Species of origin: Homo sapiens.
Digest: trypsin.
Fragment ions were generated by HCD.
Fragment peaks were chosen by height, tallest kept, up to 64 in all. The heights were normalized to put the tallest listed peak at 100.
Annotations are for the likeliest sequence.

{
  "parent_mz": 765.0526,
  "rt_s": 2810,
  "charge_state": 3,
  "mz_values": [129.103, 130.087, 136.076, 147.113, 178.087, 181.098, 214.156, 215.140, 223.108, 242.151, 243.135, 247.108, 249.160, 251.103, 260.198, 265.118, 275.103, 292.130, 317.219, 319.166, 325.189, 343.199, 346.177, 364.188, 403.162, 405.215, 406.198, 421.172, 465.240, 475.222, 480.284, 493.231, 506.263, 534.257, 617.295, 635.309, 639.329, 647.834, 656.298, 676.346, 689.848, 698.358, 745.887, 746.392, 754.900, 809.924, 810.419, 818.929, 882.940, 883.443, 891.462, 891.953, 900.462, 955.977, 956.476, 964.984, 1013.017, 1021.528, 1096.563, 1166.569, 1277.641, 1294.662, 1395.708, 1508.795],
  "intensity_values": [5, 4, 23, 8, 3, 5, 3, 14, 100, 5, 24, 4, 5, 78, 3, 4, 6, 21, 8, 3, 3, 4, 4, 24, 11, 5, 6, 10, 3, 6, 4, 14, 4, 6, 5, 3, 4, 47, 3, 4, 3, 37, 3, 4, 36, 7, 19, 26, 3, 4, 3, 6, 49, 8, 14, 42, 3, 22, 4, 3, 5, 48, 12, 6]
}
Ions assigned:
- 251.103: b2 +SY
- 364.188: b3 +I
- 493.231: b4 +E
- 656.298: b5 +Y
- 1277.641: y11-H2O
- 639.329: y11-H2O^2+
- 689.848: y12-H2O^2+
- 746.392: y13-H2O^2+
- 810.419: y14-H2O^2+
- 891.953: y15-H2O^2+
- 956.476: y16-H2O^2+
- 1013.017: y17-H2O^2+
- 346.177: b3-H2O
- 475.222: b4-H2O
- 223.108: a2
- 325.189: internal QLT-H2O
- 343.199: internal QLT
- 403.162: internal EYQ-H2O
- 405.215: internal YQL
- 406.198: internal YIE
- 421.172: internal EYQ
- 506.263: internal YQLT
- 534.257: internal IEYQ
- 136.076: imm Y
Peptide candidates:
1. SYIEYQLTPTNTNRSVNHR (0.60)
Neutral mass: 2292.136 Da